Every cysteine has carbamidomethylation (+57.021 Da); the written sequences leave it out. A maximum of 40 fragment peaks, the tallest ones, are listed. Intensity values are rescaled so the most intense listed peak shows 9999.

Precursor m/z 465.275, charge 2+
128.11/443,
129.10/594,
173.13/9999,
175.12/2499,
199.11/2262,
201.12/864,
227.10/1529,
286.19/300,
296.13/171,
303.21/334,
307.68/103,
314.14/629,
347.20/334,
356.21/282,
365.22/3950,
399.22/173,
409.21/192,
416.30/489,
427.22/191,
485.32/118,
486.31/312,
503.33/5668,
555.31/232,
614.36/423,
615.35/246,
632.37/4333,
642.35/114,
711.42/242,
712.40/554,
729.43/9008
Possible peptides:
- SLPESLKR: 99%
Modified residues: none; Formula: C40H72N12O13; Calculated mass: 928.5342 Da; Explained intensity: 96%; Source protein: Complement C3 (C3, P01024); Protein's organism: Homo sapiens; Observed mass: 928.535 Da; Order not shown by the fragments: S1-L2
Peaks accounted for:
- a2, 173.13
- y1, 175.12
- internal PE-CO, 199.11
- b2, 201.12
- internal PE, 227.10
- y2-NH3, 286.19
- internal PES-H2O, 296.13
- y2, 303.21
- y5-H2O²⁺, 307.68
- internal PES, 314.14
- y6-H2O²⁺, 356.21
- y6²⁺, 365.22
- a4, 399.22
- b4-H2O, 409.21
- y3, 416.30
- b4, 427.22
- y4-H2O, 485.32
- y4-NH3, 486.31
- y4, 503.33
- internal PESLK, 555.31
- y5-H2O, 614.36
- y5, 632.37
- y6-H2O, 711.42
- y6-NH3, 712.40
- y6, 729.43

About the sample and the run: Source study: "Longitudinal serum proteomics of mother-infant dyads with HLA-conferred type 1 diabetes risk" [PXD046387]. Sample organism: Homo sapiens. Serum proteomes were profiled longitudinally in mother-infant dyads with HLA-conferred type 1 diabetes susceptibility, where infants were weaned to extensively hydrolyzed or regular infant formula. Maternal samples were taken in pregnancy, at delivery and postpartum, and infant samples from cord blood onward, to study feeding effects, dyad correlations and perinatal and age-related changes. Sample details: material: serum; clinical group: HLA-conferred type 1 diabetes risk; time: time of delivery. Proteolytic enzyme: trypsin. MS/MS on Q Exactive HF, fragmentation by HCD.